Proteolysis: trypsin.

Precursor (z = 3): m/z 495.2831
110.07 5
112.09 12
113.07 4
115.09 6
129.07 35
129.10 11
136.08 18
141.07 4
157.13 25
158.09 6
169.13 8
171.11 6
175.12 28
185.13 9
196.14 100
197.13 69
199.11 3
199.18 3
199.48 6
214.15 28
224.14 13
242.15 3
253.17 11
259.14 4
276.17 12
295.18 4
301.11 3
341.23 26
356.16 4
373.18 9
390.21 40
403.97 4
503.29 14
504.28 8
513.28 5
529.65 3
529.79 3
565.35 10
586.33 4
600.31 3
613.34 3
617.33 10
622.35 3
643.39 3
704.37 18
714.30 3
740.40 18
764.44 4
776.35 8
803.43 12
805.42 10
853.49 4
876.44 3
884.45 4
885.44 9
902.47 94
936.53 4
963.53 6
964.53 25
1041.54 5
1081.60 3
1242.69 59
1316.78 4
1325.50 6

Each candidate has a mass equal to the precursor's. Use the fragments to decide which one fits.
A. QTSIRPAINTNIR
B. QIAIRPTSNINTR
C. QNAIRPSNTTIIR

Answer: B
Matches (b and y ions) = 4 for A, 12 for B and 1 for C.

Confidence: 99%
Fragment assignments: 175.12 -> y1 | 276.17 -> y2 | 390.21 -> y3 | 503.29 -> y4 | 617.33 -> y5 | 704.37 -> y6 | 805.42 -> y7 | 902.47 -> y8 | 529.79 -> y9 2+ | 586.33 -> y10 2+ | 1242.69 -> y11 | 242.15 -> b2 | 158.09 -> y1-NH3 | 259.14 -> y2-NH3 | 373.18 -> y3-NH3 | 600.31 -> y5-NH3 | 884.45 -> y8-H2O | 885.44 -> y8-NH3 | 1041.54 -> y9-NH3 | 613.34 -> y11-NH3 2+ | 224.14 -> b2-H2O | 295.18 -> b3-H2O | 565.35 -> b5-NH3 | 963.53 -> b9-H2O | 964.53 -> b9-NH3 | 214.15 -> a2 | 157.13 -> internal-IA-CO | 171.11 -> internal-PT-CO | 185.13 -> internal-IA | 199.11 -> internal-PT | 341.23 -> internal-AIR | 112.09 -> immonium R-NH3